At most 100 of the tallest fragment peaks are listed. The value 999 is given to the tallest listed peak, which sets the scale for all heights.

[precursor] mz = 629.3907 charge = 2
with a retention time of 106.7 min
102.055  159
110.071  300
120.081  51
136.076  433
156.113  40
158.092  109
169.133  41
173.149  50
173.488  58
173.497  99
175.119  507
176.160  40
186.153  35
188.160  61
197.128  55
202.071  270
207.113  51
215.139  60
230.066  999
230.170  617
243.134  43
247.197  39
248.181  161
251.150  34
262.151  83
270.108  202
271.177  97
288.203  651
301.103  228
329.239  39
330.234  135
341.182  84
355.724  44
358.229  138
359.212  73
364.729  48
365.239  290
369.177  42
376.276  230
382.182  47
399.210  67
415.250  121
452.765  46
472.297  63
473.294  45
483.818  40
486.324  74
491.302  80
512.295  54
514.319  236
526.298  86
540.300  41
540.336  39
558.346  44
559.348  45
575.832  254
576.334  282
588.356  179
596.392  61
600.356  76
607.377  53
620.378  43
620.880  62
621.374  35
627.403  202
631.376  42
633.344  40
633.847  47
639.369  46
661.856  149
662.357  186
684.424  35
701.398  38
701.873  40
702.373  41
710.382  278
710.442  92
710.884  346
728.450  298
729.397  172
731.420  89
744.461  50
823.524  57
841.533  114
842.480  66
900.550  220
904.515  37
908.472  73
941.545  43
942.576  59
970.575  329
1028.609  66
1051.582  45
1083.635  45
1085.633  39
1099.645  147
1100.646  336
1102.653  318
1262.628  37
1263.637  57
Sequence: [TMT6plex]-QGVLTLEIR - 0.99
PTMs: a TMT 6/10/11-plex tag on the N-terminus
Formula: C53[13C]4H101N14[15N]O16
Precursor error: +1.0 ppm
Backbone bonds with an ion: 8 of 8
Observed mass: 1256.767 Da
Matched peaks:
  102.055 E immonium
  158.092 y1-NH3
  175.119 y1
  230.170 tag ion
  271.177 y2-NH3
  288.203 y2
  330.234 a1
  358.229 b1
  415.250 b2
  486.324 a3
  514.319 b3
  620.378 prec-H2O²⁺
  620.880 prec-NH3²⁺
  627.403 b4
  631.376 y5
  710.442 b5-H2O
  728.450 b5
  744.461 y6
  823.524 b6-H2O
  841.533 b6
  900.550 y8
  942.576 a7
  970.575 b7

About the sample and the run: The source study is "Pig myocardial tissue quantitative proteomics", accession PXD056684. Sampled organism(s): Sus scrofa domesticus. Sample details: strain: Large White; material: myocardial tissue. The proteins underwent trypsin digestion. Fragmentation: HCD; instrument: Orbitrap Fusion.